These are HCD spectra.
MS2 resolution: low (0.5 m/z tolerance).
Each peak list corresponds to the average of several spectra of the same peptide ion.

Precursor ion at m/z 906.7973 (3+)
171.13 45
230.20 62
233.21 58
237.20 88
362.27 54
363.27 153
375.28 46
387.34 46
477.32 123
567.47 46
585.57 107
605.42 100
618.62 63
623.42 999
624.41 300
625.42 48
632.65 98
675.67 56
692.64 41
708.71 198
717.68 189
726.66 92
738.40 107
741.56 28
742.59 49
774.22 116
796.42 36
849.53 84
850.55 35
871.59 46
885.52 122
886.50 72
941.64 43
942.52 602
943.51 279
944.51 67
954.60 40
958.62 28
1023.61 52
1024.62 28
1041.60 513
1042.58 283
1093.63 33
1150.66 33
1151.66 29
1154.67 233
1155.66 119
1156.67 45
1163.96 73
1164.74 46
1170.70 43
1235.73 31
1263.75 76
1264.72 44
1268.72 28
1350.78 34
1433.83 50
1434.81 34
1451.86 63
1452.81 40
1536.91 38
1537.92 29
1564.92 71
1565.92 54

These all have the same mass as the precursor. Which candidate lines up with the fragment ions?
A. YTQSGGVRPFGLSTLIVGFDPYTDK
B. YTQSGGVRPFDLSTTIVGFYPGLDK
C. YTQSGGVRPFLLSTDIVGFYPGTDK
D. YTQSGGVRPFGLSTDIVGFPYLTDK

Candidate A, YTQSGGVRPFGLSTLIVGFDPYTDK. Ion matches (b and y): 18 for A, 7 for B, 5 for C and 12 for D.

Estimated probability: 0.99
Identified fragments: a2 237.20; y3 363.27; b3-H2O 375.28; y5-H2O 605.42; y5 623.42; y5 iso1 624.41; b12 2+ 632.65; b14-H2O 2+ 717.68; b14 2+ 726.66; y6 738.40; b15-H2O 2+ 774.22; b8 849.53; b8 iso1 850.55; y7 885.52; y7 iso1 886.50; y8 942.52; y8 iso1 943.51; y9-H2O 1023.61; y9 1041.60; y9 iso1 1042.58; b10 1093.63; b11 1150.66; b11 iso1 1151.66; y10 1154.67; y10 iso1 1155.66; y22 2+ 1163.96; b12 1263.75; b12 iso1 1264.72; b13 1350.78; b14-H2O 1433.83; b14 1451.86; b14 iso1 1452.81; b15 1564.92; b15 iso1 1565.92